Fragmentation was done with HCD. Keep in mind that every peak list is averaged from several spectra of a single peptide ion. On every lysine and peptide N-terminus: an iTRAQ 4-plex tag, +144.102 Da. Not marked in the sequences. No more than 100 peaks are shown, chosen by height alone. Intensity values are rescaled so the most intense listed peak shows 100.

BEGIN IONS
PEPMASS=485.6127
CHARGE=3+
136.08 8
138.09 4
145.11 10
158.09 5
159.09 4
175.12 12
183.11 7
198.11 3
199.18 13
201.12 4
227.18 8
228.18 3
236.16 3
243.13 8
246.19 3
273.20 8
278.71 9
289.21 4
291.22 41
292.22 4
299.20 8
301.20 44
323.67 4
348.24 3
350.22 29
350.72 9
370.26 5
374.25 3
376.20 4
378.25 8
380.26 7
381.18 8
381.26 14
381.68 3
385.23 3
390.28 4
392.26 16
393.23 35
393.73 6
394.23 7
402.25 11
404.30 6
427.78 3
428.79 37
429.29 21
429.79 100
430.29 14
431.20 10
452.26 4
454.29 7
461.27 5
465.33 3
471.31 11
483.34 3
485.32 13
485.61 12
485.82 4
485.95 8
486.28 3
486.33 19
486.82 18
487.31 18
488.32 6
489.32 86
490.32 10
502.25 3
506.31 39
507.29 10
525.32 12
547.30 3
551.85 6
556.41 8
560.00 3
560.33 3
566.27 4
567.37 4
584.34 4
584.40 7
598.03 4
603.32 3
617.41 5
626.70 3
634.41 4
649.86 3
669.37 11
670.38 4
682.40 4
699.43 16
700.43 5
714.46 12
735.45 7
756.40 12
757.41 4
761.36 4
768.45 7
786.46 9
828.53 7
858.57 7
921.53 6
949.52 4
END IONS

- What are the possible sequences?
  RLGIDSYIFAR, very high

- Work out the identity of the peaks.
  y(1) at 175.12, y(3) at 393.23, y(4) at 506.31, y(5) at 669.37, y(6) at 756.40, b(3) 2+ at 236.16, b(4) at 584.40, b(5) at 699.43, b(5) 2+ at 350.22, b(6) at 786.46, b(6) 2+ at 393.73, b(7) at 949.52, y(1)-NH3 at 158.09, y(3)-NH3 at 376.20, b(3)-NH3 at 454.29, b(4)-NH3 at 567.37, b(5)-NH3 at 682.40, b(6)-H2O at 768.45, a(4) at 556.41, a(7) at 921.53, precursor 3+ at 485.61, imm(Y) at 136.08, whole tag at 145.11, b(5) 2+ M+1 at 350.72, y(3) M+1 at 394.23, precursor 3+ M+1 at 485.95, precursor 3+ M+2 at 486.28, y(5) M+1 at 670.38, b(5) M+1 at 700.43, y(6) M+1 at 757.41